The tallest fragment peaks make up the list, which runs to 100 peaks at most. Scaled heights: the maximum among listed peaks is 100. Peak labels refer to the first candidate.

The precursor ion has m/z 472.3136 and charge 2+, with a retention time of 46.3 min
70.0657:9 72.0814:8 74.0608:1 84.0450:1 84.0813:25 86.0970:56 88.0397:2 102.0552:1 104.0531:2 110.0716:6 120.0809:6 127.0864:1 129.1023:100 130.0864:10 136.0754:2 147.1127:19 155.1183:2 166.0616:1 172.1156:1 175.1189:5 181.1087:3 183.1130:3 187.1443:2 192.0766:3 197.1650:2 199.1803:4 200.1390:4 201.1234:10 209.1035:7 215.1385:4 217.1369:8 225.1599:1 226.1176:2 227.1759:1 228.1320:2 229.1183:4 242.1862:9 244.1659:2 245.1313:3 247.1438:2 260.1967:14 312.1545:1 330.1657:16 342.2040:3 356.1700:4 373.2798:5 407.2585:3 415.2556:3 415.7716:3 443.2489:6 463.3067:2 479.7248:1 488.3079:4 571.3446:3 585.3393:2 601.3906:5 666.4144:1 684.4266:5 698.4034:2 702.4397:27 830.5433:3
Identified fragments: {"Imm-T": 74.0608, "Imm-K-NH3": 84.0813, "Imm-L/I": 86.0970, "Imm-D": 88.0397, "y1-H2O": 129.1023, "y1-NH3": 130.0864, "y1": 147.1127, "b2-NH3": 225.1599, "b2": 242.1862, "y2": 260.1967, "internal TLD-H2O": 312.1545, "internal TLD": 330.1657, "internal LDI": 342.2040, "y3": 373.2798, "y7-NH3++": 407.2585, "y7++": 415.7716, "internal TLDI": 443.2489, "p-H2O++": 463.3067, "y4": 488.3079, "b5": 571.3446, "y5": 601.3906, "b6-H2O": 666.4144, "b6": 684.4266, "y6": 702.4397}
Possible peptides:
#1 LKTLDILK: 99%
Calculated mass: 942.6114 Da | Precursor mass error: +1.4 ppm | Intensity explained: 72% | Backbone bonds with an ion: 7 of 7 | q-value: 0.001 | Source protein: Microtubule-associated protein futsch (DPMN_103399, A0A9D4H9P8) | Taxon: Dreissena polymorpha | Stretches of unproven order: none

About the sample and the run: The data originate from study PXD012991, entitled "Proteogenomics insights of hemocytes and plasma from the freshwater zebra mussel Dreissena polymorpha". organism=Dreissena polymorpha. The digestion used trypsin. Which instrument? Q Exactive.